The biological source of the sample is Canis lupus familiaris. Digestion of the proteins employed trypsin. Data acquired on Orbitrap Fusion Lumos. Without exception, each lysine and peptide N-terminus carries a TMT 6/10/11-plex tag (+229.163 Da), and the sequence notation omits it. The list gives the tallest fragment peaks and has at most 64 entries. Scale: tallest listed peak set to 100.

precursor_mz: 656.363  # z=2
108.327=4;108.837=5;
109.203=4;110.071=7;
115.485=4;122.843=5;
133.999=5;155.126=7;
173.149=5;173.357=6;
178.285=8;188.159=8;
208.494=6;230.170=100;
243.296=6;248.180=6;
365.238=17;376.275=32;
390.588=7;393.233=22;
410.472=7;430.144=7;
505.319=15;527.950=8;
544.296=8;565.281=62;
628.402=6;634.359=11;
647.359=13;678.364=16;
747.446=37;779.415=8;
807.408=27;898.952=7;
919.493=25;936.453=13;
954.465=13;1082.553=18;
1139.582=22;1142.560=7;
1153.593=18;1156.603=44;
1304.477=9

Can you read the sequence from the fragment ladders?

A precursor at m/z 656.363 with charge 2+ means a neutral mass of 1310.711 Da.

From a start of water plus a proton (19.018), the y ions read from the C-terminal end:
y1 376.275: +357.257 = K(+229.16)
y2 505.319: +129.044 = E
y3 634.359: +129.040 = E
y4 747.446: +113.087 = L/I
y6 919.493: +172.047 = tentatively D + G, order unknown
Step from the last y ion to MH+: 392.23 = Y with the terminal +229.16

b series, N-terminal residue first, counted from a proton (1.007):
b1 393.233: +392.226 = Y with the terminal +229.16
b3 565.281: +172.048 = tentatively D + G, order unknown
b4 678.364: +113.083 = L/I
b5 807.408: +129.044 = E
b6 936.453: +129.045 = E
Beyond the last b ion, up to the whole peptide (MH+, less water): 357.26 = K(+229.16)

Combined: Y[172.048]LEEK. These steps give only the mass of each gap. Leu and Ile weigh the same, so both are written L.

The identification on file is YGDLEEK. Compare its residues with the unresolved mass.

Gap 172.048 -> GD (172.048)
Peptide mass: 1310.712 Da (calculated).

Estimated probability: 98%
Assignments:
* 230.17 = whole tag
* 565.28 = b3
* 747.45 = y4
* 376.28 = y1
* 807.41 = b5
* 919.49 = y6
* 393.23 = b1
* 365.24 = a1
* 678.36 = b4
* 505.32 = y2
* 936.45 = b6
* 647.36 = p-H2O++
* 634.36 = y3
* 779.42 = a5